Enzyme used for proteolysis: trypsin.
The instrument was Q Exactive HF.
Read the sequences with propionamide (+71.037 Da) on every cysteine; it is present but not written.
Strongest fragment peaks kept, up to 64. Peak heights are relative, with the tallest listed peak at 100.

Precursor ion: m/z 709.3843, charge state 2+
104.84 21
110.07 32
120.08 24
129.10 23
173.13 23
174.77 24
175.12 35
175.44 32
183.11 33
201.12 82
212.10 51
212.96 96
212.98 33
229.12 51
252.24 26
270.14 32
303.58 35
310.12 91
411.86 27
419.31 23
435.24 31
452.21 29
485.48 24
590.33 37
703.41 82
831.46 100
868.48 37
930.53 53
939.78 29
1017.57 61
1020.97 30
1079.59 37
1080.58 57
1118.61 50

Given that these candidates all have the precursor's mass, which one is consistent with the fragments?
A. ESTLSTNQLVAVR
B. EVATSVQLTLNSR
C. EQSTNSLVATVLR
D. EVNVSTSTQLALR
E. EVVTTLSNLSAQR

B, i.e. EVATSVQLTLNSR. b and y ions matched to peaks: 1 for A, 8 for B, 1 for C, 2 for D and 2 for E.

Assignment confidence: 99%
Fragment annotation: 175.12 (y1), 201.12 (a2), 229.12 (b2), 590.33 (y5), 703.41 (y6), 831.46 (y7), 930.53 (y8), 1017.57 (y9), 1118.61 (y10)